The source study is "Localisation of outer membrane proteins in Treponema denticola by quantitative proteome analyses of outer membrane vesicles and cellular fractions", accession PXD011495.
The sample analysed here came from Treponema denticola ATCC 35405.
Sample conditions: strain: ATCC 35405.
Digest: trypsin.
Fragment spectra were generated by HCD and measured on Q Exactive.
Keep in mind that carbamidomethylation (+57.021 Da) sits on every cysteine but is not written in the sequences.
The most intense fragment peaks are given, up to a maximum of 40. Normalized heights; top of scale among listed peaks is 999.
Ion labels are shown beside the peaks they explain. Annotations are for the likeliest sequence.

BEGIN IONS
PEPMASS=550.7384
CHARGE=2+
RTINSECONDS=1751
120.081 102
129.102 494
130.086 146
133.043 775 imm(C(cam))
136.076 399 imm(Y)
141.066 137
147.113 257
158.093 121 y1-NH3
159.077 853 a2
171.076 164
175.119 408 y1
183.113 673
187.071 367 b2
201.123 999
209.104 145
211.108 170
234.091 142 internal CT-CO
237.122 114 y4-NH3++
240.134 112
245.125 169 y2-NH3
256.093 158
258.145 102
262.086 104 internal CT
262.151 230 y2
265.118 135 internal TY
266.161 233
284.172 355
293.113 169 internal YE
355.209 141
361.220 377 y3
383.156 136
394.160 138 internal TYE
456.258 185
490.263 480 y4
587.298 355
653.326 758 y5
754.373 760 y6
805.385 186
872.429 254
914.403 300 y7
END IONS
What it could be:
1) DACTYEVSR (confidence 99%)
PTMs: only the fixed ones | Chemical formula: C44H69N13O18S | Calculated mass: 1099.4604 Da | Mass error: +1.7 ppm | Backbone bonds with an ion: 7 of 8 | Species: Treponema denticola | Precursor neutral mass: 1099.462 Da | Order not shown by the fragments: D1-A2